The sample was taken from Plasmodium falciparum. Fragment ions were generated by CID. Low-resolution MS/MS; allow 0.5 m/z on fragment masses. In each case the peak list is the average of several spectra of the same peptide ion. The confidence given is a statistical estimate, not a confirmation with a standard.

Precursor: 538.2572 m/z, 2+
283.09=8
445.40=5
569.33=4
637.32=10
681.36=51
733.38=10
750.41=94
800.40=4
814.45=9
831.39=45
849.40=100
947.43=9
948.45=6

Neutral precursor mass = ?
The expression (m/z − 1.00728) × 2 evaluates to 1074.500 Da.

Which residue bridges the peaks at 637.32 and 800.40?
With a residue mass of 163.06, tyrosine (Y) matches the gap of 163.08.

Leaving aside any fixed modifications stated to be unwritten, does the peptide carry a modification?
Yes, this peptide carries phosphorylation on S3.

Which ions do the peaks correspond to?
mz,ion
681.36,y5
947.43,y7 +VS(+79.97)
637.32,b5
800.40,b6 +Y
750.41,y6-H3PO4
849.40,y7-H3PO4
831.39,b7-H3PO4
948.45,y7 iso1

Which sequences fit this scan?
KVS(+79.97)LEYEK 99%

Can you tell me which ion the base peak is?
The peak at m/z 849.40 belongs to y7-H3PO4, i.e. the last 7 residues (VSLEYEK), charge 1+ after loss of phosphoric acid.

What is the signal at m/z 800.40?
That's b6 at m/z 800.40, in other words the first 6 residues (KVSLEY), charge 1+.

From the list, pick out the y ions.
y5 and y7.